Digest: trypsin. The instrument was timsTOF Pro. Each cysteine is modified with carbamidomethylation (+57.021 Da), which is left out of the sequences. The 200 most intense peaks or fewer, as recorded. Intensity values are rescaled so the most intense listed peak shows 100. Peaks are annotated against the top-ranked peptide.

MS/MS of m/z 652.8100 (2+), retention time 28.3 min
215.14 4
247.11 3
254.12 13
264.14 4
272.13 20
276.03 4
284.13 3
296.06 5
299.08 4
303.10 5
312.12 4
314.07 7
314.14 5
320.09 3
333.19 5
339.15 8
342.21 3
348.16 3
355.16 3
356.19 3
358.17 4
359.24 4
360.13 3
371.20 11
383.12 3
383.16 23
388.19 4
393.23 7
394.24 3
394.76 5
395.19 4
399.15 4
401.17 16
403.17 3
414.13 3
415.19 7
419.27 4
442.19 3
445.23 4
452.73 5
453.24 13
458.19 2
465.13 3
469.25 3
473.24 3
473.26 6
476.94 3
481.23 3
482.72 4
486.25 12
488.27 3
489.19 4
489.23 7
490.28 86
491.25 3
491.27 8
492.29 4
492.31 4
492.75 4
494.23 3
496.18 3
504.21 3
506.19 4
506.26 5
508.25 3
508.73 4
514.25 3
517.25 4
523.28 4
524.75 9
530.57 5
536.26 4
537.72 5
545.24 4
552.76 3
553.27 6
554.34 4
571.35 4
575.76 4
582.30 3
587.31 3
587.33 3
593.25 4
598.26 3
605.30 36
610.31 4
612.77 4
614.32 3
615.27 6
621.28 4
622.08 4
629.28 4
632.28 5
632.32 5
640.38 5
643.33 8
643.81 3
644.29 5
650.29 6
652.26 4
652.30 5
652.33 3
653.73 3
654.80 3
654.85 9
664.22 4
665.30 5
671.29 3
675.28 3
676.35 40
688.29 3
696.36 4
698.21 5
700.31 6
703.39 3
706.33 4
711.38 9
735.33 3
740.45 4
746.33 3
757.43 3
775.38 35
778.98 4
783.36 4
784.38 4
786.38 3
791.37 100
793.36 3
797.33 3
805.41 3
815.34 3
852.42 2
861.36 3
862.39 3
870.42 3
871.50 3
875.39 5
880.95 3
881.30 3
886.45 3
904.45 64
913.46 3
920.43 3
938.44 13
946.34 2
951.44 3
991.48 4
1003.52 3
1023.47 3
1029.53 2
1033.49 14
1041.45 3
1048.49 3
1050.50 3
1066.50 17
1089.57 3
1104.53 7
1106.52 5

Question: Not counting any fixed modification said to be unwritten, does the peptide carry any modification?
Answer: No.

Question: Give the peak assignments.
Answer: [(393.23, "y3 +AFR"), (490.28, "y4 +P"), (605.30, "y5 +D"), (676.35, "y6 +A"), (791.37, "y7 +D"), (904.45, "y8 +L"), (452.73, "y8^2"), (1033.49, "y9 +E"), (517.25, "y9^2"), (1104.53, "y10 +A"), (552.76, "y10^2"), (272.13, "b3 +EAA"), (401.17, "b4 +E"), (514.25, "b5 +L"), (629.28, "b6 +D"), (700.31, "b7 +A"), (815.34, "b8 +D"), (473.26, "y4-17"), (886.45, "y8-18"), (508.25, "y9-18^2"), (508.73, "y9-17^2"), (254.12, "b3-18"), (383.16, "b4-18"), (797.33, "b8-18"), (643.81, "precursor-18^2"), (644.29, "precursor-17^2"), (284.13, "int. ADP"), (355.16, "int. ADPA")]

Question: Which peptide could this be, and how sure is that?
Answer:
1) EAAELDADPAFR 0.99

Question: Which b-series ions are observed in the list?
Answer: b3, b4, b5, b6, b7 and b8.

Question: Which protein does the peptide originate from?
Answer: Xylulose kinase (xylB, Q57EI3), residues 106 to 117.